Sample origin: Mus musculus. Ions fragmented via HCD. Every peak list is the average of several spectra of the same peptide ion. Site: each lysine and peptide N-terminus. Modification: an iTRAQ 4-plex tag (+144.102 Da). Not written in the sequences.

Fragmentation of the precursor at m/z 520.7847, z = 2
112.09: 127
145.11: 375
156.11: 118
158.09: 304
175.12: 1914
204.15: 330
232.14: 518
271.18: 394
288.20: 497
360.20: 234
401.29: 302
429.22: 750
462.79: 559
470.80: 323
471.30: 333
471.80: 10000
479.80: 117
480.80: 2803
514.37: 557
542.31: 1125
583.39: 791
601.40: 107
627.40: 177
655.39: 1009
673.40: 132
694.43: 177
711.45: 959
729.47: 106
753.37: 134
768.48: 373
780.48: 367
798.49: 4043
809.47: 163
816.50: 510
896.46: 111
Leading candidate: SQS(+79.97)LIIR 50%; else SQS(+79.97)LLLR 50%
Annotation (top candidate):
y1: 175.12
y2: 288.20
y3: 401.29
y4: 514.37
b1: 232.14
b2: 360.20
b5: 753.37
y1-NH3: 158.09
y2-NH3: 271.18
y5-H3PO4: 583.39
y6-H3PO4: 711.45
b3-H3PO4: 429.22
b4-H3PO4: 542.31
b5-H3PO4: 655.39
b6-H3PO4: 768.48
a1: 204.15
prec-H3PO4++: 471.80
immonium R-NH3: 112.09
intact tag: 145.11